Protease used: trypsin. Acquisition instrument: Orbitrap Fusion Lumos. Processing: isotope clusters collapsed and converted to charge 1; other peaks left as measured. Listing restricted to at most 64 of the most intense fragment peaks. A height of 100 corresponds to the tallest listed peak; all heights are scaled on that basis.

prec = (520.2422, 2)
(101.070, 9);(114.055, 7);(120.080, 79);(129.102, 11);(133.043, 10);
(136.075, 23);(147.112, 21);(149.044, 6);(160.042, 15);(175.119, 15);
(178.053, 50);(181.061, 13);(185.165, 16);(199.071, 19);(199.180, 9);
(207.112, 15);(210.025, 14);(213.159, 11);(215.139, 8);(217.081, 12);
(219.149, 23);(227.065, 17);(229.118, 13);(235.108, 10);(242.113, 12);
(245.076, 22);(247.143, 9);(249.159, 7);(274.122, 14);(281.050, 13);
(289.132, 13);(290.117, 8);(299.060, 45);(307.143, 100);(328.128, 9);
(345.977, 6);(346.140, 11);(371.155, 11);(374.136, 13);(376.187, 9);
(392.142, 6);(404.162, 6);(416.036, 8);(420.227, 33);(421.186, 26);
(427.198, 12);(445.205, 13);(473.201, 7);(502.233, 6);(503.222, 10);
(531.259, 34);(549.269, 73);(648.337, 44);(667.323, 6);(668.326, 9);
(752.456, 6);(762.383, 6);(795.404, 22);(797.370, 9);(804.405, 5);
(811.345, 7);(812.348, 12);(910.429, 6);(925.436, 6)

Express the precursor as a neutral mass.
1038.470 Da, where the mass equals 2 times (m/z − 1.00728).

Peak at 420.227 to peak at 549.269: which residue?
The two peaks differ by 129.042; this matches glutamate (E), residue mass 129.043.

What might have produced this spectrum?
1. EDFVEIC(cam)K, 99%

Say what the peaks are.
120.080 imm F, 129.102 y1-H2O, 133.043 imm C(cam), 147.112 y1, 217.081 a2, 219.149 internal FV-CO, 227.065 b2-H2O, 229.118 internal VE, 245.076 b2, 247.143 internal FV, 274.122 internal IC(cam), 289.132 y2-H2O, 290.117 y2-NH3, 307.143 y2, 374.136 b3-H2O, 376.187 internal FVE, 392.142 b3, 420.227 y3, 473.201 b4-H2O, 502.233 internal VEIC(cam), 531.259 y4-H2O, 549.269 y4, 648.337 y5, 795.404 y6, 910.429 y7